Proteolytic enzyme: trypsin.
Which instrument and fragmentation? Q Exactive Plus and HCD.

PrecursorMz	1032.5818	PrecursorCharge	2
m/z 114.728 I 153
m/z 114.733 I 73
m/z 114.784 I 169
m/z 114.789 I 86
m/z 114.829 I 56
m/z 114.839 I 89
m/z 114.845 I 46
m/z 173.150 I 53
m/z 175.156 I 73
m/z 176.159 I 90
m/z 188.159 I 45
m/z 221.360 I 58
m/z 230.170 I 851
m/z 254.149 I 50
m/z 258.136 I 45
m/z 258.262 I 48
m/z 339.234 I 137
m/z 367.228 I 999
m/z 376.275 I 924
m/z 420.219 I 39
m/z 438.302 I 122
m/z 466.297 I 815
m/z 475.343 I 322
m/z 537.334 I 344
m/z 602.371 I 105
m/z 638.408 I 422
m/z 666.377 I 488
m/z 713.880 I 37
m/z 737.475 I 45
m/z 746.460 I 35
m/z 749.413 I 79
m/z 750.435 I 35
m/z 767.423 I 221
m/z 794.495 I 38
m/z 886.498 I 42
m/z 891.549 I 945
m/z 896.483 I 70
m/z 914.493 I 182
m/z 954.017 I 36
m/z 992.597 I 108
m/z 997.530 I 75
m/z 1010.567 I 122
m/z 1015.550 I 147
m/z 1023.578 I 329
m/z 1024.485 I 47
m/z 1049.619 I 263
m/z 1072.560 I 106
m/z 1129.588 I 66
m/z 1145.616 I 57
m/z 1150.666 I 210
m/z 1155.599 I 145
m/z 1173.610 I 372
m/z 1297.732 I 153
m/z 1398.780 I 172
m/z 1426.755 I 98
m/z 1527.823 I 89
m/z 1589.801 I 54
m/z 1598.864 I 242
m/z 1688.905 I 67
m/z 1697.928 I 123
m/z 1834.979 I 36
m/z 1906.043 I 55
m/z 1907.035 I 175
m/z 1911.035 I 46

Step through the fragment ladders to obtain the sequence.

The precursor is at m/z 1032.5818, its charge is 2+, and its neutral mass is 2063.149 Da.

y series, read from the C-terminus, starting from water plus a proton (19.018):
y1 376.275: +357.257 = K(+229.16)
y2 475.343: +99.068 = V
y3 638.408: +163.065 = Y
y4 737.475: +99.067 = V
y5 794.495: +57.020 = G
y6 891.549: +97.054 = P
y7 992.597: +101.048 = T
y8 1049.619: +57.022 = G
y9 1150.666: +101.047 = T
y10 1297.732: +147.066 = F
y11 1398.780: +101.048 = T
y12 1527.823: +129.043 = E
y13 1598.864: +71.041 = A
y14 1697.928: +99.064 = V
Difference between MH+ and the last y ion: 366.23 = H with the terminal +229.16

Start at 1.007 (a proton) and follow the b series from the N-terminus:
b1 367.228: +366.221 = H with the terminal +229.16
b2 466.297: +99.069 = V
b3 537.334: +71.037 = A
b4 666.377: +129.043 = E
b5 767.423: +101.046 = T
b6 914.493: +147.070 = F
b8 1072.560: +158.067 = tentatively A + S, or G + T, order unknown
b9 1173.610: +101.050 = T
b? 1426.755: +253.145 = tentatively P + R, order unknown
b? 1589.801: +163.046 = Y
Final b -> MH+ less water: 456.34 = tentatively K(+229.16) + V, order unknown

[TMT6plex]-HVAETFTGTPGVYVK[TMT6plex] matches; calculated mass 2063.146 Da.

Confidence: 0.99
Ions assigned: b1 = 367.228; y6 = 891.549; y1 = 376.275; cleaved tag = 230.170; b2 = 466.297; b4 = 666.377; y3 = 638.408; b9 = 1173.610; b3 = 537.334; parent-H2O++ = 1023.578; y2 = 475.343; y8 = 1049.619; y13 = 1598.864; b5 = 767.423; y9 = 1150.666; b6 = 914.493; y11 = 1398.780; y10 = 1297.732; b9-H2O = 1155.599; a1 = 339.234; y14 = 1697.928; a2 = 438.302; y7 = 992.597; b8 = 1072.560; b12 = 1426.755; y12 = 1527.823; b5-H2O = 749.413; b7-H2O = 997.530; b6-H2O = 896.483; a9 = 1145.616; b13 = 1589.801; internal-PGV = 254.149; y4 = 737.475; a6 = 886.498; y5 = 794.495; b12++ = 713.880